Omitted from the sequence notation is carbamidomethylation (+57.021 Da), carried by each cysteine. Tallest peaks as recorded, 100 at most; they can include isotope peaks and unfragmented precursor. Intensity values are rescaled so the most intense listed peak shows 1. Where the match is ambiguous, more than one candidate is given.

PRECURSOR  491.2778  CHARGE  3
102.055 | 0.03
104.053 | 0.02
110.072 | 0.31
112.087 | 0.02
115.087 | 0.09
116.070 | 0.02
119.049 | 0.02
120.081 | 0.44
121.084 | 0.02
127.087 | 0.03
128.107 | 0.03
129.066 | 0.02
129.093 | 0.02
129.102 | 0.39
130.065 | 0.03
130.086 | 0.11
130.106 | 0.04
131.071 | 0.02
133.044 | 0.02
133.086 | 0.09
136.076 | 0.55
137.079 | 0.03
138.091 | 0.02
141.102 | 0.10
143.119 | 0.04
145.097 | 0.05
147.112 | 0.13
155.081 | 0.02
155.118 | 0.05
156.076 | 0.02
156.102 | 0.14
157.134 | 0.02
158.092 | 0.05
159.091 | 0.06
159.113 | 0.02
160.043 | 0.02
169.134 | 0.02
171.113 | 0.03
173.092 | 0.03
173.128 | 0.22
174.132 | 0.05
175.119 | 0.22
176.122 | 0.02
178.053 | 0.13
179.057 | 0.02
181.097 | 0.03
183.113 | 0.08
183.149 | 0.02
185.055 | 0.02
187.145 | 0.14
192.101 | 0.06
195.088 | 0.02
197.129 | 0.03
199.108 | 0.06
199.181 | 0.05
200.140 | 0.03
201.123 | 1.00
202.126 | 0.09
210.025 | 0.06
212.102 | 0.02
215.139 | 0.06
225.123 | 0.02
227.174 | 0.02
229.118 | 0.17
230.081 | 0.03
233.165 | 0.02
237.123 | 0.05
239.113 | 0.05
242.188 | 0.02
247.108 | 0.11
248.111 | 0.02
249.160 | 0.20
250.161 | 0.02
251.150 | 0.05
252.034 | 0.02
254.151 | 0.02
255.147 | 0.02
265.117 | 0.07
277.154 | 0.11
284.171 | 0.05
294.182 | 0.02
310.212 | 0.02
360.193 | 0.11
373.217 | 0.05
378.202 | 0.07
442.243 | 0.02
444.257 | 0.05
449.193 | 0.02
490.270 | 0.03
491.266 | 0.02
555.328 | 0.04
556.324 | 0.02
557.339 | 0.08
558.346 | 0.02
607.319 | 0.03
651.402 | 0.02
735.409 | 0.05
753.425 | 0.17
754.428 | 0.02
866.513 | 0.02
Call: DILYTLPTLGTHK
Match confidence: 0.99
Modified residues: none | Formula: C68H110N16O20 | Monoisotopic mass: 1470.8082 Da | Matched intensity: 46% | Bond coverage: 7 of 12 | Neutral mass: 1470.812 Da
Interpreted peaks:
a(2)	201.12
Imm-Y	136.08
y(1)-H2O	129.10
Imm-H	110.07
b(2)	229.12
y(7)	753.43
y(1)	147.11
internal LYT-H2O	360.19
y(1)-NH3	130.09
a(2) iso1	202.13
internal LYT	378.20
y(2)	284.17
y(7)-H2O	735.41
y(1)-H2O iso1	130.11
y(5)	555.33
Imm-Y iso1	137.08
internal PTLGTH	607.32
y(7) iso1	754.43
y(8)	866.51
y(4)	442.24

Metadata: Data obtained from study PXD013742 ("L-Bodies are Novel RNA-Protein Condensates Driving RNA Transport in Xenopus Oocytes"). The sample analysed here came from Xenopus laevis. Experimental condition: material: oocyte lysate, cross-linked, size-exclusion void-volume fractions; time: stage II oocyte. Proteolytic enzyme: trypsin. The measurements were made on Q Exactive.